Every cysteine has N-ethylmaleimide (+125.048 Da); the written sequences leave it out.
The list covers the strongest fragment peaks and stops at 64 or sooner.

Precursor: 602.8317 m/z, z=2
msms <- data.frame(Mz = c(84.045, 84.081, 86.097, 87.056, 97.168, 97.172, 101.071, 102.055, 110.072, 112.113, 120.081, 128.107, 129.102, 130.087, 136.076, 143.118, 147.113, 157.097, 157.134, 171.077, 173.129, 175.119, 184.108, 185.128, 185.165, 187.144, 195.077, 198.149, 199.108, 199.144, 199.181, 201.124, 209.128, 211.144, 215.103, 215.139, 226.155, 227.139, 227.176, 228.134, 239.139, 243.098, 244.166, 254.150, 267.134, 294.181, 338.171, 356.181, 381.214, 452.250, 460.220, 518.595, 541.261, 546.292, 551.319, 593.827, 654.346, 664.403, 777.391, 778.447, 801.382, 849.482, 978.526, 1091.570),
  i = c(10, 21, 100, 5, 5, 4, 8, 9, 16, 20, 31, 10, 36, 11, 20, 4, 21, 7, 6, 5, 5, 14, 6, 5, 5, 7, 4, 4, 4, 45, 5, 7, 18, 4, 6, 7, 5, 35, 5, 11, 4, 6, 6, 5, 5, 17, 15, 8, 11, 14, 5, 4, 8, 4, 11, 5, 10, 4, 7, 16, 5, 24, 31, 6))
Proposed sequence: no reliable match

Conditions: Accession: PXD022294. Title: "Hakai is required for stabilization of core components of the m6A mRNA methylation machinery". The sample was obtained from Drosophila melanogaster. Experimental condition: strain: S2R+; material: cells; genotype: control knockdown (lacZ dsRNA). The sample was digested using trypsin. MS2 spectra: HCD, acquired on Q Exactive Plus.